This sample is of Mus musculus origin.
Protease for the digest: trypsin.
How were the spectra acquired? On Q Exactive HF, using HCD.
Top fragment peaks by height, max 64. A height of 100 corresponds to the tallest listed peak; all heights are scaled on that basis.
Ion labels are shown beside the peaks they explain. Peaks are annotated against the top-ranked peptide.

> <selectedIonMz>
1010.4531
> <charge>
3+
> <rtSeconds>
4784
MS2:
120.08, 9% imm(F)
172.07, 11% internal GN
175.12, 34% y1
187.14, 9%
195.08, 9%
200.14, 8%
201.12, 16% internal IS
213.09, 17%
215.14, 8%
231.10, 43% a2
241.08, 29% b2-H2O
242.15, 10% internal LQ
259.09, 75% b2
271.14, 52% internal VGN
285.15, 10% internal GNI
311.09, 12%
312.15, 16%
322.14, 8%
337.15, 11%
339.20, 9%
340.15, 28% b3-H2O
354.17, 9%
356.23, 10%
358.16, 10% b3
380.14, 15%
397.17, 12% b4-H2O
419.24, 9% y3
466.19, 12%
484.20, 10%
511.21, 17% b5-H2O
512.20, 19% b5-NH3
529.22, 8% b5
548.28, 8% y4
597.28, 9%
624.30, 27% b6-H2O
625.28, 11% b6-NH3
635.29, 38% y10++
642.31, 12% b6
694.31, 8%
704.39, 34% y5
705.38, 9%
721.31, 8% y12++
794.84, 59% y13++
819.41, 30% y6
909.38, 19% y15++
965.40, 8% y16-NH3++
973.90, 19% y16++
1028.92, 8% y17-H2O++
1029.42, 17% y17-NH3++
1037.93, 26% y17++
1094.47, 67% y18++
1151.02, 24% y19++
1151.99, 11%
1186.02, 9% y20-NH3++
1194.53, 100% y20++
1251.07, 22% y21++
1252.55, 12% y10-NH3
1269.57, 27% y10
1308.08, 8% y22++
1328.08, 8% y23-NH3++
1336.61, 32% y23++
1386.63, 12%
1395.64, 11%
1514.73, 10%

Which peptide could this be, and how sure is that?
EEVGNISILQENDFGDFGMDDREIMR (very high)

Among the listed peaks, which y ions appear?
y1, y3, y4, y5, y6, y10, y12, y13, y15, y16, y17, y18, y19, y20, y21, y22 and y23.

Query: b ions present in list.
b2, b3, b5 and b6.

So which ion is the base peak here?
The signal at m/z 1194.53 corresponds to y20++, namely the last 20 residues (SILQENDFGDFGMDDREIMR), charge 2+.

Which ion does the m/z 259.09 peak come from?
For m/z 259.09, the assignment is b2: the first 2 residues (EE), charge 1+.